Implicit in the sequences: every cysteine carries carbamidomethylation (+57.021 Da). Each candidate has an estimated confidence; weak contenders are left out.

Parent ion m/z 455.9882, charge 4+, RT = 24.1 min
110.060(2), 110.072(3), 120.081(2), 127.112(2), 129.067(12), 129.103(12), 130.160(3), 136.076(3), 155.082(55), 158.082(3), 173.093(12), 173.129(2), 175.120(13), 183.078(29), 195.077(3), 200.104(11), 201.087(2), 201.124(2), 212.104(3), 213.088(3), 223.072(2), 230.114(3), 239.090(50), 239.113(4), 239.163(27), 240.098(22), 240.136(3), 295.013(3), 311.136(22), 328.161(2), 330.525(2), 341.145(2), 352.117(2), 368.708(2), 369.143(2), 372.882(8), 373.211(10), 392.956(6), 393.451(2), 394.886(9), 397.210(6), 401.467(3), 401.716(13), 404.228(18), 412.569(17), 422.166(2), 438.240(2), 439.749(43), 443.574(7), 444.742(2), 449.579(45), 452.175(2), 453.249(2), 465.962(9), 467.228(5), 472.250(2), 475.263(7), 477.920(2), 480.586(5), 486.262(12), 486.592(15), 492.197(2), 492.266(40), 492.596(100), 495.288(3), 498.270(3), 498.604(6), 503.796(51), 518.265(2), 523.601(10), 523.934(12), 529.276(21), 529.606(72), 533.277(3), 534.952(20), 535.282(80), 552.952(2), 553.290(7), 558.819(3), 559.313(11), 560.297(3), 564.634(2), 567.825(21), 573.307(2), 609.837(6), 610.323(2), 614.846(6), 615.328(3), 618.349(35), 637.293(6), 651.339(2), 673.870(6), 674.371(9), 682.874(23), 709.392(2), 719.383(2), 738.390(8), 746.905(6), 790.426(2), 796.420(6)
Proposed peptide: EAQQETQKAALRYER - very strong, 99%
Chemical formula: C76H125N25O27 | Monoisotopic mass: 1819.9177 Da | Bond coverage: 12 of 14 | Protein: SH3 domain-binding protein 5-like (SH3BP5L, Q7L8J4) | Position in protein: 125-139 | Observed mass: 1819.924 Da | Stretches of unproven order: L11-R12, Y13-E14
Ions assigned:
y1	175.120
y3	467.228
y5^2	368.708
y6^2	404.228
y7^2	439.749
y8^2	503.796
y9^2	567.825
y10^2	618.349
y10^3	412.569
y11^2	682.874
y12^2	746.905
y12^3	498.270
y14^3	564.634
b2	201.087
y5-17	719.383
y6-17	790.426
y8-17^2	495.288
y9-18^2	558.819
y9-17^2	559.313
y10-17^2	609.837
y11-18^2	673.870
y12-17^2	738.390
b2-18	183.078
b3-18	311.136
a2	173.093
internal AQQ	328.161
Y immonium	136.076
y12^3 13C	498.604
y11-18^2 13C	674.371

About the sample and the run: In terms of species, the sample is from Homo sapiens. enzyme=trypsin. Fragmentation technique: HCD.